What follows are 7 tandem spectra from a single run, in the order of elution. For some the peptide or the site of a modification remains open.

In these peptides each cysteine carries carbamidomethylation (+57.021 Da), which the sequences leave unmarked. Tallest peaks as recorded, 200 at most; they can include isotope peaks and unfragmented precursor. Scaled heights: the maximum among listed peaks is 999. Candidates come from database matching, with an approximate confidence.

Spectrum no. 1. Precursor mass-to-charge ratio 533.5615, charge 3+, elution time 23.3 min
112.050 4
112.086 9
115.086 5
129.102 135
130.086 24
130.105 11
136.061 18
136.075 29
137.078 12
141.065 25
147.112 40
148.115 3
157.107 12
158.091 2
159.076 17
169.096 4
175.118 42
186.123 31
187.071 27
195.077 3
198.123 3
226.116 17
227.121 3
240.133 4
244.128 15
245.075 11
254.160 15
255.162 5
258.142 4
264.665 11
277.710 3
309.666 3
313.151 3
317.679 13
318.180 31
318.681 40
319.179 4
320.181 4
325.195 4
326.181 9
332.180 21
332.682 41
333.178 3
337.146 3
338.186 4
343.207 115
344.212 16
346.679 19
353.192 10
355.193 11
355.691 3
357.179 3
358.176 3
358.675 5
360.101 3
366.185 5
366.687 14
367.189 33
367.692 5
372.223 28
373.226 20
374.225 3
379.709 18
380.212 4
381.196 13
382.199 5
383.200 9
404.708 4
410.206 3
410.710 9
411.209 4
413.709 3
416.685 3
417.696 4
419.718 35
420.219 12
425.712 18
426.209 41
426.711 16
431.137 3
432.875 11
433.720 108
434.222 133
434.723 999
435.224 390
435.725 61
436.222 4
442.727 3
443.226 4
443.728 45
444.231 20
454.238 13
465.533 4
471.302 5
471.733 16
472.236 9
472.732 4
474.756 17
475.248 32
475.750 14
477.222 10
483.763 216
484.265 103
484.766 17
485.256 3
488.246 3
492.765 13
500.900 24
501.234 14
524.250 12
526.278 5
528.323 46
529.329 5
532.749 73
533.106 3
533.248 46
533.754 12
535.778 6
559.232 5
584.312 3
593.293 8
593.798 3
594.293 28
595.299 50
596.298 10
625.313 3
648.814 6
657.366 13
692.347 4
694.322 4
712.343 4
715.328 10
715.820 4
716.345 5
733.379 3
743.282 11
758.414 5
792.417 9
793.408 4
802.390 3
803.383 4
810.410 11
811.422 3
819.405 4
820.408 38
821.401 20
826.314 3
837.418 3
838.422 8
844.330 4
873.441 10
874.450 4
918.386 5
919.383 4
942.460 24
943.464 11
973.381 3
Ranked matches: {"ADEDKS(+79.97)DTEGKPAR": "90%"}
Elemental formula: C60H100N19O30P; Explained intensity: 13%; Bond coverage: 10 of 13; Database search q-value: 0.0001; Protein match: Transcription elongation factor A like 5 (Tceal5, M0RDJ7); Residues: 65-78; Observed mass: 1597.663 Da; Order not fixed by the main ion series: A1-D2, E3-D4, P12-A13
Ion assignments: 112.086 = immonium R-NH3, 157.107 = y_1-H2O, 158.091 = y_1-NH3, 159.076 = a_2, 175.118 = y_1, 187.071 = b_2, 264.665 = y_5^2, 320.181 = y_6-H2O^2, 325.195 = y_3-H2O, 326.181 = y_3-NH3, 343.207 = y_3, 344.212 = y_3 M+1, 379.709 = y_7^2, 380.212 = y_7^2 M+1, 431.137 = b_4, 471.302 = y_4, 471.733 = y_9-H3PO4^2, 472.236 = y_9-H3PO4^2 M+1, 500.900 = p-H3PO4^3, 501.234 = p-H3PO4^3 M+1, 528.323 = y_5, 529.329 = y_5 M+1, 535.778 = y_10-H3PO4^2, 559.232 = b_5, 593.293 = y_11-H3PO4^2, 593.798 = y_11-H3PO4^2 M+1, 657.366 = y_6, 715.328 = y_13-H3PO4^2, 743.282 = b_7-H3PO4, 758.414 = y_7, 844.330 = b_8-H3PO4, 873.441 = y_8, 874.450 = y_8 M+1, 942.460 = y_9-H3PO4, 943.464 = y_9-H3PO4 M+1

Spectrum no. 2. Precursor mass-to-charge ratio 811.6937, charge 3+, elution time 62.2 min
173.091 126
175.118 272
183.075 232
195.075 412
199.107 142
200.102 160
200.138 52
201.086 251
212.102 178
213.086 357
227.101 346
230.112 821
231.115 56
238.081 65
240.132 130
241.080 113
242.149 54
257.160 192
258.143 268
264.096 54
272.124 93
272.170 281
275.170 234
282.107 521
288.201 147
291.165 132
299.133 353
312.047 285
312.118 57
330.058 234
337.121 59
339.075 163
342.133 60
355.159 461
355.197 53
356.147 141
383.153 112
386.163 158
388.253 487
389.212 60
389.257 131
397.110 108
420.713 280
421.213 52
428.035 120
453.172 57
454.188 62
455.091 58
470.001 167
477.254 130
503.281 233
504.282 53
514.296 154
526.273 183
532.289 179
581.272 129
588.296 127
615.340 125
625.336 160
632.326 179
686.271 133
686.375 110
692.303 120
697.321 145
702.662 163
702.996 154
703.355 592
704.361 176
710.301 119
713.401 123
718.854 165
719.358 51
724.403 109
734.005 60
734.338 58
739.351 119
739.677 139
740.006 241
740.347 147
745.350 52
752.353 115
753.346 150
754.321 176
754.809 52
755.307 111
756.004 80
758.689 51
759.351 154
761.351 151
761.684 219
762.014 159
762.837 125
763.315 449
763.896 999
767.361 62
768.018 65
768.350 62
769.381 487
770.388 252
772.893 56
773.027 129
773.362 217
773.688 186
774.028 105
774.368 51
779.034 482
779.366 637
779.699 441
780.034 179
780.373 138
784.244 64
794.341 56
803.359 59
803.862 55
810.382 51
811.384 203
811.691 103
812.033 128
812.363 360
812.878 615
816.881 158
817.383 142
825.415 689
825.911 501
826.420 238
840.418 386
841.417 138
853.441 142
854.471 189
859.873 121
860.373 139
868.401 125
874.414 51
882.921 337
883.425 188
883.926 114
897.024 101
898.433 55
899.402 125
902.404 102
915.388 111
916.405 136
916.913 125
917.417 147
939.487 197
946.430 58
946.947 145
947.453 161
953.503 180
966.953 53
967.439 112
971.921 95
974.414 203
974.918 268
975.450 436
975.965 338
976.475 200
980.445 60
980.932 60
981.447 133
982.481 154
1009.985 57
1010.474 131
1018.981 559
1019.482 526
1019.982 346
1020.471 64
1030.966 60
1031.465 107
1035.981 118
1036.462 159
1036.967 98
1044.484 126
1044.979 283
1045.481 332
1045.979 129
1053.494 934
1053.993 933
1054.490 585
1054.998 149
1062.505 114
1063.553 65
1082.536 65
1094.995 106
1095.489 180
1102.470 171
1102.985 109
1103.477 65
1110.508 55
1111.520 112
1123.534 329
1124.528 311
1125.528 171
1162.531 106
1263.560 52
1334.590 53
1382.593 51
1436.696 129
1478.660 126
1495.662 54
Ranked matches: {"TQS(+79.97)SGQDGRPQEELHAEDLQK": "98%"}
Elemental formula: C95H154N31O42P; Explained intensity: 44%; Bond coverage: 14 of 20; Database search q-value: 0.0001; Protein match: Phosphatidylinositol 4-phosphate 5-kinase type-1 gamma (Pip5k1c, Q5I6B8); Residues: 552-572; Observed mass: 2432.059 Da; Order not fixed by the main ion series: T1-Q2, S4-G5, G8-R9, P10-E12, Q20-K21
Ion assignments: 212.102 = b_2-H2O, 213.086 = b_2-NH3, 230.112 = b_2, 231.115 = b_2 M+1, 257.160 = y_2-H2O, 258.143 = y_2-NH3, 275.170 = y_2, 299.133 = b_3-H3PO4, 355.159 = internal-PQE, 386.163 = b_4-H3PO4, 388.253 = y_3, 389.257 = y_3 M+1, 397.110 = b_3, 420.713 = y_7^2, 421.213 = y_7^2 M+1, 453.172 = internal-HAED, 477.254 = y_8^2, 503.281 = y_4, 504.282 = y_4 M+1, 632.326 = y_5, 686.271 = b_7-H3PO4, 703.355 = y_6, 704.361 = y_6 M+1, 718.854 = y_12^2, 719.358 = y_12^2 M+1, 779.034 = p-H3PO4^3, 779.366 = p-H3PO4^3 M+1, 779.699 = p-H3PO4^3 M+2, 780.034 = p-H3PO4^3 M+3, 784.244 = b_7, 811.691 = p^3, 825.415 = y_14^2, 825.911 = y_14^2 M+1, 826.420 = y_14^2 M+2, 840.418 = y_7, 841.417 = y_7 M+1, 874.414 = y_15-NH3^2, 882.921 = y_15^2, 883.425 = y_15^2 M+1, 883.926 = y_15^2 M+2, 899.402 = b_9-H3PO4, 946.947 = y_16^2, 947.453 = y_16^2 M+1, 953.503 = y_8, 966.953 = y_17-NH3^2, 974.414 = b_18-H3PO4^2, 974.918 = b_18-H3PO4^2 M+1, 1009.985 = y_18-H2O^2, 1010.474 = y_18-NH3^2, 1018.981 = y_18^2, 1019.482 = y_18^2 M+1, 1019.982 = y_18^2 M+2, 1030.966 = b_19-H3PO4^2, 1031.465 = b_19-H3PO4^2 M+1, 1053.494 = y_19-H3PO4^2, 1053.993 = y_19-H3PO4^2 M+1, 1054.490 = y_19-H3PO4^2 M+2, 1054.998 = y_19-H3PO4^2 M+3, 1082.536 = y_9, 1094.995 = b_20-H3PO4^2, 1095.489 = b_20-H3PO4^2 M+1, 1102.470 = y_19^2, 1382.593 = b_13-H3PO4, 1436.696 = y_12, 1495.662 = b_14-H3PO4

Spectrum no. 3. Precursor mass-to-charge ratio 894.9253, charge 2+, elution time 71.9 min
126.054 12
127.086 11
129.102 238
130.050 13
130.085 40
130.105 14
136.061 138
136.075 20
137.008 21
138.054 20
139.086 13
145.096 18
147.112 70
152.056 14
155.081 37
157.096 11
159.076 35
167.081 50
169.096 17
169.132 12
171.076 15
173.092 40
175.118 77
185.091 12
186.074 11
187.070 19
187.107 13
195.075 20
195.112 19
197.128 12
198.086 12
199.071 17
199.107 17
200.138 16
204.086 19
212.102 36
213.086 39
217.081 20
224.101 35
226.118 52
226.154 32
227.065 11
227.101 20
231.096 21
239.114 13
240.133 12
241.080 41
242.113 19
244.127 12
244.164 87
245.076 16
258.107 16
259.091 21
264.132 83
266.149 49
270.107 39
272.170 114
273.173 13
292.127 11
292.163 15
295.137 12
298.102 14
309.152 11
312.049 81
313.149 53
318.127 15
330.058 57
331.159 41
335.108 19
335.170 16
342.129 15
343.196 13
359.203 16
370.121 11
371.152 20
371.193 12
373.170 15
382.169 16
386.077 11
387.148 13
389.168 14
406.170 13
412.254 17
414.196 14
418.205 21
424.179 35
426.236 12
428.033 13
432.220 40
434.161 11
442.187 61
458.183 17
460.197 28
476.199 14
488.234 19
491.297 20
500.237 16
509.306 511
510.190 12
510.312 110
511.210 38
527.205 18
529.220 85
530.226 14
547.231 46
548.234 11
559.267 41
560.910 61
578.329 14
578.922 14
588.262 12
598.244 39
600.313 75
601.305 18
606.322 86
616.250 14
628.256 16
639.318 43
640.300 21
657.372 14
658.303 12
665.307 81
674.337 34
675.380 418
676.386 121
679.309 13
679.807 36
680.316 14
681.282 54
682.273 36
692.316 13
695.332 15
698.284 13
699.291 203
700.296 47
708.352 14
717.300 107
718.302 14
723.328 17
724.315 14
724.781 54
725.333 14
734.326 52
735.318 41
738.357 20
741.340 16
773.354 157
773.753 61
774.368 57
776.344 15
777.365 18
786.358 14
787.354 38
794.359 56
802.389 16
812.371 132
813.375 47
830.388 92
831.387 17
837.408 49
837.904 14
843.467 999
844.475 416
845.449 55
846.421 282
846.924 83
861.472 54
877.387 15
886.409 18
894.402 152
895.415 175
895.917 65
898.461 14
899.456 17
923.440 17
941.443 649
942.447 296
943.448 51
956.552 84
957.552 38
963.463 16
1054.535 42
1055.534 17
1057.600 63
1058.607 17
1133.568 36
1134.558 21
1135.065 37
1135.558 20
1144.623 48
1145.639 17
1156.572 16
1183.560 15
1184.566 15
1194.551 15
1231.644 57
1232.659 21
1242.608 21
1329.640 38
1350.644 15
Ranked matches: {"ATGTESSTIPAPS(+79.97)PPAPK": "99%"}
Elemental formula: C74H122N19O30P; Explained intensity: 54%; Bond coverage: 11 of 17; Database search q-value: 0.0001; Observed mass: 1787.836 Da; Order not fixed by the main ion series: A1-T2, G3-T4, S7-T8, P10-A11, P12-S13, P15-A16
Ion assignments: 129.102 = y_1-H2O, 130.085 = y_1-NH3, 130.105 = y_1-H2O M+1, 145.096 = a_2, 147.112 = y_1, 155.081 = b_2-H2O, 159.076 = internal-TG, 169.096 = internal-PA, 173.092 = b_2, 195.112 = internal-PP, 199.071 = internal-ES-H2O, 212.102 = b_3-H2O, 213.086 = internal-TE-H2O, 217.081 = internal-ES, 226.154 = y_2-H2O, 231.096 = internal-TE, 244.164 = y_2, 266.149 = internal-PAP, 313.149 = b_4-H2O, 318.127 = internal-TES, 331.159 = b_4, 389.168 = internal-TGTE, 412.254 = y_4, 442.187 = b_5-H2O, 460.197 = b_5, 509.306 = y_5, 510.312 = y_5 M+1, 529.220 = b_6-H2O, 530.226 = b_6-H2O M+1, 547.231 = b_6, 548.234 = b_6 M+1, 578.329 = y_6-H3PO4, 616.250 = b_7-H2O, 675.380 = y_7-H3PO4, 676.386 = y_7-H3PO4 M+1, 717.300 = b_8-H2O, 718.302 = b_8-H2O M+1, 735.318 = b_8, 773.354 = y_7, 830.388 = b_9-H2O, 831.387 = b_9-H2O M+1, 843.467 = y_9-H3PO4, 844.475 = y_9-H3PO4 M+1, 886.409 = p-NH3^2, 923.440 = y_9-H2O, 941.443 = y_9, 942.447 = y_9 M+1, 943.448 = y_9 M+2, 956.552 = y_10-H3PO4, 957.552 = y_10-H3PO4 M+1, 1054.535 = y_10, 1055.534 = y_10 M+1, 1057.600 = y_11-H3PO4, 1058.607 = y_11-H3PO4 M+1, 1144.623 = y_12-H3PO4, 1242.608 = y_12, 1329.640 = y_13

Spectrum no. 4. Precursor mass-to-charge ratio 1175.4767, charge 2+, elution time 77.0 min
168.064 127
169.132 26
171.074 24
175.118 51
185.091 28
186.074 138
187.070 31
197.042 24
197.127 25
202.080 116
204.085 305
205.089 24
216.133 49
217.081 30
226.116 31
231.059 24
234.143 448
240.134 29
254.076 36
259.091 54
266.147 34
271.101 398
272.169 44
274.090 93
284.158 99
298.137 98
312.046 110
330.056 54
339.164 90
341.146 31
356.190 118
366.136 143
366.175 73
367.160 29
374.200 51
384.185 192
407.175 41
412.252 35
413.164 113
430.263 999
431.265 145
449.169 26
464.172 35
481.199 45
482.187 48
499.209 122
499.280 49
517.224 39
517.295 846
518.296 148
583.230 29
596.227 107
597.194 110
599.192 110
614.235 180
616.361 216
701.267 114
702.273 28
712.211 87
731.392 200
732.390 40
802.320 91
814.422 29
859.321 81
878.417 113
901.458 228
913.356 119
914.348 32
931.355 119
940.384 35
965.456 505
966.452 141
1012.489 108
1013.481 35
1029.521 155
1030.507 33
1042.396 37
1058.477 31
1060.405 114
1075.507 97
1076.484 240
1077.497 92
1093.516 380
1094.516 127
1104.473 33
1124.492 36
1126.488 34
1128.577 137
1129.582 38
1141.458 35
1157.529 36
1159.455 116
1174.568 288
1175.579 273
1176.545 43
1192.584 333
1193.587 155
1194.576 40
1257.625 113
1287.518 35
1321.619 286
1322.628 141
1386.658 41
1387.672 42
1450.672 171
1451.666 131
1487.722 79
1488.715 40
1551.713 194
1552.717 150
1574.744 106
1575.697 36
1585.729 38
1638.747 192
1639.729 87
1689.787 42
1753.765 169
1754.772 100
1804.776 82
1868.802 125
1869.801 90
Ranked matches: {"SNS(+79.97)LDDSTEEVQSM(+15.99)DVSPVSK": "85%", "other": "15%"}
Elemental formula: C90H149N24O45PS; Explained intensity: 72%; Bond coverage: 16 of 20; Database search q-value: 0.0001; Observed mass: 2348.939 Da; Order not fixed by the main ion series: S1-N2, S3-L4, P18-V19, S20-K21
Ion assignments: 169.132 = internal-PV-CO, 185.091 = internal-SP, 197.127 = internal-PV, 202.080 = b_2, 216.133 = y_2-H2O, 231.059 = internal-DD, 234.143 = y_2, 259.091 = internal-EE, 266.147 = internal-VSP-H2O, 271.101 = b_3-H3PO4, 284.158 = internal-VSP, 384.185 = b_4-H3PO4, 412.252 = y_4-H2O, 430.263 = y_4, 431.265 = y_4 M+1, 449.169 = internal-SM(+15.99)DV, 499.209 = b_5-H3PO4, 499.280 = y_5-H2O, 517.295 = y_5, 518.296 = y_5 M+1, 597.194 = b_5, 614.235 = b_6-H3PO4, 616.361 = y_6, 701.267 = b_7-H3PO4, 702.273 = b_7-H3PO4 M+1, 712.211 = b_6, 731.392 = y_7, 732.390 = y_7 M+1, 802.320 = b_8-H3PO4, 814.422 = y_8-CH4SO, 878.417 = y_8, 901.458 = y_9-CH4SO, 931.355 = b_9-H3PO4, 965.456 = y_9, 966.452 = y_9 M+1, 1029.521 = y_10-CH4SO, 1060.405 = b_10-H3PO4, 1075.507 = y_10-H2O, 1076.484 = y_10-NH3, 1093.516 = y_10, 1094.516 = y_10 M+1, 1126.488 = p-H3PO4^2, 1128.577 = y_11-CH4SO, 1129.582 = y_11-CH4SO M+1, 1159.455 = b_11-H3PO4, 1192.584 = y_11, 1193.587 = y_11 M+1, 1257.625 = y_12-CH4SO, 1287.518 = b_12-H3PO4, 1321.619 = y_12, 1322.628 = y_12 M+1, 1386.658 = y_13-CH4SO, 1387.672 = y_13-CH4SO M+1, 1450.672 = y_13, 1451.666 = y_13 M+1, 1487.722 = y_14-CH4SO, 1488.715 = y_14-CH4SO M+1, 1551.713 = y_14, 1552.717 = y_14 M+1, 1574.744 = y_15-CH4SO, 1638.747 = y_15, 1753.765 = y_16, 1754.772 = y_16 M+1, 1868.802 = y_17, 1869.801 = y_17 M+1

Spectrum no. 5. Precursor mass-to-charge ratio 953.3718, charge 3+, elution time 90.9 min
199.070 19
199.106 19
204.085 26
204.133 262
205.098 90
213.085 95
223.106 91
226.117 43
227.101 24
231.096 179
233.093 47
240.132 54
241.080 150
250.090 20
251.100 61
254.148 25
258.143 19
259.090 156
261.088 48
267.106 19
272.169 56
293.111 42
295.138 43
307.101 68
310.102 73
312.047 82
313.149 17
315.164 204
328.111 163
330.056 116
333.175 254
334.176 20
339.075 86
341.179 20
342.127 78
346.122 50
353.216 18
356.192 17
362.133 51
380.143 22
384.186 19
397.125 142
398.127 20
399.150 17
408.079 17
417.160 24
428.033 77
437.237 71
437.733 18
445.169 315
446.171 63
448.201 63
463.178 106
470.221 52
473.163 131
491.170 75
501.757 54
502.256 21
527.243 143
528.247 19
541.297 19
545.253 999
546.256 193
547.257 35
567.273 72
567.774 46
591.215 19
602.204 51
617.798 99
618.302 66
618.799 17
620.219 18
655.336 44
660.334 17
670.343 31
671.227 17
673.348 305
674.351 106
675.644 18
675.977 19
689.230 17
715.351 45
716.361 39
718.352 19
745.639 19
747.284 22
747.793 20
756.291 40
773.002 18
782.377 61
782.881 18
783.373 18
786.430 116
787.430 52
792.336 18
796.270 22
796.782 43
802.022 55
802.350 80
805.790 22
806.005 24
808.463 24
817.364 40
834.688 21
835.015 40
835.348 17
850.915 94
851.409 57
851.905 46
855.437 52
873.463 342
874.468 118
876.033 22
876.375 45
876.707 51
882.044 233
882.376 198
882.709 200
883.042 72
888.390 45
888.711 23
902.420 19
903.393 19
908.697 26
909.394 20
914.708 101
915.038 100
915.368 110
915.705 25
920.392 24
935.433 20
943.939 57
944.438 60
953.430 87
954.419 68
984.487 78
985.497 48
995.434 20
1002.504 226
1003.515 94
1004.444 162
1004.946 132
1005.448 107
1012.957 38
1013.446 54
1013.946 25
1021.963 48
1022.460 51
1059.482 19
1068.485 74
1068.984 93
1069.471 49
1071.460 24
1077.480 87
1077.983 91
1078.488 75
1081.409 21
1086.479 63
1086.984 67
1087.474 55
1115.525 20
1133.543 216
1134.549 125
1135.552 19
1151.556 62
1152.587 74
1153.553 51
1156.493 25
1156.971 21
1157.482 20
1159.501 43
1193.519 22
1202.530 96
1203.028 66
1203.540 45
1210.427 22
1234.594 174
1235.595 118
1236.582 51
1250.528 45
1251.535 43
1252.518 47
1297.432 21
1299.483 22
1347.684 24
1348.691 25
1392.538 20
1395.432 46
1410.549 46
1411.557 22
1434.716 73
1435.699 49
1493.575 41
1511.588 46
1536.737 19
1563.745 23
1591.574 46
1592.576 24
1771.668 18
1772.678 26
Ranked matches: {"EES(+79.97)YES(+79.97)SGEHESLTMESLKPDEGK": "45%", "EES(+79.97)YESS(+79.97)GEHESLTMESLKPDEGK": "25%", "EESY(+79.97)ES(+79.97)SGEHESLTMESLKPDEGK": "10%", "EESY(+79.97)ESS(+79.97)GEHESLTMESLKPDEGK": "5%"}
The fragments leave the site open.
Protein match: Microtubule-associated protein 2 (Map2, P15146); Residues: 1135-1158; Observed mass: 2857.094 Da
Ion assignments (first sequence): 204.133 = y_2, 205.098 = internal-TM-CO, 213.085 = internal-PD, 231.096 = a_2, 233.093 = internal-TM, 241.080 = b_2-H2O, 259.090 = b_2, 261.088 = internal-ME, 267.106 = internal-EH, 293.111 = internal-YE, 315.164 = y_3-H2O, 328.111 = b_3-H3PO4, 333.175 = y_3, 334.176 = y_3 M+1, 341.179 = internal-KPD, 342.127 = internal-PDE, 362.133 = internal-TME, 399.150 = internal-PDEG, 408.079 = b_3-H2O, 437.237 = y_8^2, 448.201 = y_4, 470.221 = internal-KPDE, 491.170 = b_4-H3PO4, 501.757 = y_9^2, 502.256 = y_9^2 M+1, 527.243 = y_5-H2O, 528.247 = y_5-H2O M+1, 545.253 = y_5, 546.256 = y_5 M+1, 547.257 = y_5 M+2, 567.273 = y_10^2, 567.774 = y_10^2 M+1, 617.798 = y_11^2, 618.302 = y_11^2 M+1, 618.799 = y_11^2 M+2, 620.219 = b_5-H3PO4, 655.336 = y_6-H2O, 673.348 = y_6, 674.351 = y_6 M+1, 782.377 = y_14^2, 782.881 = y_14^2 M+1, 786.430 = y_7, 787.430 = y_7 M+1, 850.915 = y_15^2, 851.409 = y_15^2 M+1, 851.905 = y_15^2 M+2, 873.463 = y_8, 874.468 = y_8 M+1, 935.433 = y_17-NH3^2, 943.939 = y_17^2, 944.438 = y_17^2 M+1, 984.487 = y_9-H2O, 985.497 = y_9-H2O M+1, 1002.504 = y_9, 1003.515 = y_9 M+1, 1021.963 = y_19-H3PO4^2, 1022.460 = y_19-H3PO4^2 M+1, 1086.479 = y_20-H3PO4^2, 1086.984 = y_20-H3PO4^2 M+1, 1115.525 = y_10-H2O, 1133.543 = y_10, 1134.549 = y_10 M+1, 1135.552 = y_10 M+2, 1234.594 = y_11, 1235.595 = y_11 M+1, 1347.684 = y_12, 1348.691 = y_12 M+1, 1434.716 = y_13, 1563.745 = y_14

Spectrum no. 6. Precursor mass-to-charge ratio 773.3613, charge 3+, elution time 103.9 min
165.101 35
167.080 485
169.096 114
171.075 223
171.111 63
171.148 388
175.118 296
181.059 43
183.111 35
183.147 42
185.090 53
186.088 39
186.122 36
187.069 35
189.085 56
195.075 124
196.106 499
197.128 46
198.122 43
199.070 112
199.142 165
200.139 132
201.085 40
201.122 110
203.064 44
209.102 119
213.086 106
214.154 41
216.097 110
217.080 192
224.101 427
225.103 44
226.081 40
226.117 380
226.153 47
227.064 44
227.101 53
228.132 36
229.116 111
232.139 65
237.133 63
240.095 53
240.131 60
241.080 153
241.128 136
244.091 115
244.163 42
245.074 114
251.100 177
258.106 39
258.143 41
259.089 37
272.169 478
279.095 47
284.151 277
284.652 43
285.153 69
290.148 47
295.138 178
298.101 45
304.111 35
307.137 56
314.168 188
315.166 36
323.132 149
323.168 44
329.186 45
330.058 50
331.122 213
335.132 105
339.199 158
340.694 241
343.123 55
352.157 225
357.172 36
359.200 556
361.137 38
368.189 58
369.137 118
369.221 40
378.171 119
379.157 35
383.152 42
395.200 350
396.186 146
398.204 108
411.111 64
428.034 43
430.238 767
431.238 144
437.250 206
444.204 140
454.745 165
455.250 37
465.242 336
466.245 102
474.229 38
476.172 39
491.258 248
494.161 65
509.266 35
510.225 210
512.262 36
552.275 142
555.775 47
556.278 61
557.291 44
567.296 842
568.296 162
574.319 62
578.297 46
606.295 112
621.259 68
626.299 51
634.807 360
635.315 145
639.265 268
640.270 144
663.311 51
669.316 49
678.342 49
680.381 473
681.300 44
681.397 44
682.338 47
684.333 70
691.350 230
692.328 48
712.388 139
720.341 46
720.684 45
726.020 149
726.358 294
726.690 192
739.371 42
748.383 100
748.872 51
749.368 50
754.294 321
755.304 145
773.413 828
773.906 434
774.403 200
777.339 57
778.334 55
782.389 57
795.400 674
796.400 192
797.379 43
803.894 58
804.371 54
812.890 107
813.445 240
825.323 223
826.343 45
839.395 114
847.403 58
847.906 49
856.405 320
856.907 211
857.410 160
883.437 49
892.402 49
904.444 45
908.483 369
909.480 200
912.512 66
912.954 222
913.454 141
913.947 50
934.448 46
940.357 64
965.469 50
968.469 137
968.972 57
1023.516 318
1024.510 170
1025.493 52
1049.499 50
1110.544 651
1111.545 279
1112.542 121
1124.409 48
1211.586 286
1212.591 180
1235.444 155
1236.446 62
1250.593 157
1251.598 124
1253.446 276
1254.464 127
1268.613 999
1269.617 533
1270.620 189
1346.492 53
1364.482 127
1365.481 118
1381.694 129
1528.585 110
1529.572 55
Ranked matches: {"TS(+79.97)PQLSENLGTSDLDLHASPR": "90%", "T(+79.97)SPQLSENLGTSDLDLHASPR": "5%"}
The fragments leave the site open.
Elemental formula: C93H153N28O39P; Explained intensity: 55%; Bond coverage: 18 of 20; Protein match: Rho GTPase-activating protein 21 (Arhgap21, A0A8I6GDA1); Residues: 695-715; Observed mass: 2317.062 Da; Order not fixed by the main ion series: T1-S2, P3-Q4
Ion assignments (first sequence): 167.080 = internal-SP-H2O, 171.075 = b_2-H3PO4, 171.111 = internal-LG, 175.118 = y_1, 183.111 = internal-LS-H2O, 185.090 = internal-SP, 189.085 = internal-TS, 198.122 = internal-PQ-CO, 199.070 = internal-SE-H2O, 200.139 = internal-NL-CO, 201.122 = internal-LS, 203.064 = internal-SD, 209.102 = internal-HA, 216.097 = internal-EN-CO, 217.080 = internal-SE, 226.081 = internal-EN-H2O, 226.117 = internal-PQ, 228.132 = internal-NL, 229.116 = internal-DL, 244.091 = internal-EN, 272.169 = y_2, 284.151 = y_5^2, 284.652 = y_5^2 M+1, 285.153 = internal-NLG, 304.111 = internal-TSD, 331.122 = internal-SEN, 339.199 = internal-PQL, 340.694 = y_6^2, 357.172 = internal-ENL, 359.200 = y_3, 396.186 = b_4-H3PO4, 398.204 = y_7^2, 430.238 = y_4, 431.238 = y_4 M+1, 444.204 = internal-LSEN, 454.745 = y_8^2, 455.250 = y_8^2 M+1, 494.161 = b_4, 509.266 = b_5-H3PO4, 512.262 = y_9^2, 555.775 = y_10^2, 556.278 = y_10^2 M+1, 567.296 = y_5, 568.296 = y_5 M+1, 606.295 = y_11^2, 626.299 = y_12-NH3^2, 634.807 = y_12^2, 669.316 = internal-PQLSEN, 680.381 = y_6, 682.338 = y_13-H2O^2, 691.350 = y_13^2, 739.371 = y_14-H2O^2, 748.383 = y_14^2, 795.400 = y_7, 796.400 = y_7 M+1, 803.894 = y_15-H2O^2, 804.371 = y_15-NH3^2, 812.890 = y_15^2, 839.395 = b_8-H3PO4, 847.403 = y_16-H2O^2, 847.906 = y_16-H2O^2 M+1, 856.405 = y_16^2, 856.907 = y_16^2 M+1, 857.410 = y_16^2 M+2, 904.444 = y_17-NH3^2, 908.483 = y_8, 909.480 = y_8 M+1, 912.954 = y_17^2, 913.454 = y_17^2 M+1, 968.469 = y_18-NH3^2, 968.972 = y_18-NH3^2 M+1, 1023.516 = y_9, 1025.493 = y_19^2, 1110.544 = y_10, 1111.545 = y_10 M+1, 1112.542 = y_10 M+2, 1211.586 = y_11, 1212.591 = y_11 M+1, 1250.593 = y_12-H2O, 1251.598 = y_12-H2O M+1, 1268.613 = y_12, 1269.617 = y_12 M+1, 1270.620 = y_12 M+2, 1381.694 = y_13

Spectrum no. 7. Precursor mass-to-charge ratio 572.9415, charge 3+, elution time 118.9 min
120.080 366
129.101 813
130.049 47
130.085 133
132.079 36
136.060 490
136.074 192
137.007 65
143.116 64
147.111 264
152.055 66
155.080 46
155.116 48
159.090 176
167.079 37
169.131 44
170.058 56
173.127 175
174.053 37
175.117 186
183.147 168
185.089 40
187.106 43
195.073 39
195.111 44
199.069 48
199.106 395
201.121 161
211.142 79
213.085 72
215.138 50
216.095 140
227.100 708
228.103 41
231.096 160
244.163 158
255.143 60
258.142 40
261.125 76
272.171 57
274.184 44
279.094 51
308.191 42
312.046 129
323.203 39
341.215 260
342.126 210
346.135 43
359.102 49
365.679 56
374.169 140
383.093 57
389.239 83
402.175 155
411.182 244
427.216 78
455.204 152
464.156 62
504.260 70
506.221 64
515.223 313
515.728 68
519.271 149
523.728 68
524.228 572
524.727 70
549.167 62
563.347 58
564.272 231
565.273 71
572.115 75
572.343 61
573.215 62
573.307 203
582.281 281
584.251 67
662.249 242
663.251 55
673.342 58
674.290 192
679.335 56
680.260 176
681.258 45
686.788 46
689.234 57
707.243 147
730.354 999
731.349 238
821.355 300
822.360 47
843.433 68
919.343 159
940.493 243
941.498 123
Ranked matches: {"SQS(+79.97)PSLPPLPEDLEK": "95%"}
Elemental formula: C72H118N17O29P; Explained intensity: 33%; Bond coverage: 9 of 14; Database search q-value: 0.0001; Protein match: Apoptotic chromatin condensation inducer in the nucleus (Acin1, E9PST5); Residues: 385-399; Observed mass: 1715.803 Da; Order not fixed by the main ion series: S1-Q2, P4-L6, P10-E11, L13-E14
Ion assignments: 129.101 = y_1-H2O, 130.085 = y_1-NH3, 147.111 = y_1, 199.069 = b_2-NH3, 216.095 = b_2, 258.142 = y_2-H2O, 308.191 = internal-LPP, 342.126 = internal-PED, 365.679 = y_6^2, 383.093 = b_3, 389.239 = y_3, 504.260 = y_4, 519.271 = y_9^2, 549.167 = b_5-H2O, 582.281 = b_6-H3PO4, 584.251 = internal-PEDLE, 662.249 = b_6-H2O, 663.251 = b_6-H2O M+1, 679.335 = b_7-H3PO4, 680.260 = b_6, 681.258 = b_6 M+1, 730.354 = y_6, 843.433 = y_7, 940.493 = y_8, 941.498 = y_8 M+1

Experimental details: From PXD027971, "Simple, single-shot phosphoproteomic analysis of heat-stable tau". Organisms in this study: Macaca mulatta and Rattus norvegicus. The proteins were cleaved with trypsin. The spectra were recorded on Q Exactive.